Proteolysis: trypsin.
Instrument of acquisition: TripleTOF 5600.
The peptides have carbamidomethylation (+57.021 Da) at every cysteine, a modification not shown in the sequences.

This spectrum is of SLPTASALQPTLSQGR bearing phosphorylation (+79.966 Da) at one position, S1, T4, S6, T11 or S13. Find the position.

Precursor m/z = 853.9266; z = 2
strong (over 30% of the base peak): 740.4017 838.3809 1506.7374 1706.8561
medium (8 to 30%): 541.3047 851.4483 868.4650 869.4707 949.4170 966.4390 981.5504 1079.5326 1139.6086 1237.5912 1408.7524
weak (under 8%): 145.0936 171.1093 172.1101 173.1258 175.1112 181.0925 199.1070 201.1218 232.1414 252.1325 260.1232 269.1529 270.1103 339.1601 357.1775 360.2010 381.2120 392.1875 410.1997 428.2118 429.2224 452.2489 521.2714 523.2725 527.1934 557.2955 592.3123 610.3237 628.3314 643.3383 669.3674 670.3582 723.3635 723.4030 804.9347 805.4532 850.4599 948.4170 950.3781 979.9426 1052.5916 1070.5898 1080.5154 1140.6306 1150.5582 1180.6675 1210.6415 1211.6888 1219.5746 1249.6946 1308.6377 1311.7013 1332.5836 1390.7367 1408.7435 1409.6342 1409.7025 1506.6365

Ion evidence (y4 at 527.1934 and b12 at 1180.6675) fits S13, not T11. Putting the modification on S13 matches y7 at 838.3809, b9 at 869.4707 and y9 at 1079.5326; putting it on S6 does not. Looking at y7 at 838.3809, b9 at 869.4707 and y9 at 1079.5326, the match is with S13, not with T4. It is on S13, making the peptide SLPTASALQPTLS(ph)QGR.

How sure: secure
Peak identities: [(232.14, "y2"), (360.20, "y3"), (527.19, "y4"), (838.38, "y7"), (966.44, "y8"), (1079.53, "y9"), (1150.56, "y10"), (1237.59, "y11"), (1308.64, "y12"), (1409.70, "y13"), (1506.74, "y14"), (201.12, "b2"), (557.30, "b6"), (628.33, "b7"), (869.47, "b9"), (1180.67, "b12"), (429.22, "y4-H3PO4"), (740.40, "y7-H3PO4"), (868.47, "y8-H3PO4"), (948.42, "y8-H2O"), (949.42, "y8-NH3"), (981.55, "y9-H3PO4"), (1052.59, "y10-H3PO4"), (1139.61, "y11-H3PO4"), (1219.57, "y11-H2O"), (1210.64, "y12-H3PO4"), (1311.70, "y13-H3PO4"), (1408.75, "y14-H3PO4"), (381.21, "b4-H2O"), (452.25, "b5-H2O"), (610.32, "b7-H2O"), (723.40, "b8-H2O"), (851.45, "b9-H2O"), (1249.69, "b13-H3PO4"), (173.13, "a2"), (804.93, "prec-H3PO4^2"), (1706.86, "prec"), (199.11, "int(PT)"), (260.12, "int(TAS)"), (357.18, "int(PTAS)"), (428.21, "int(PTASA)")]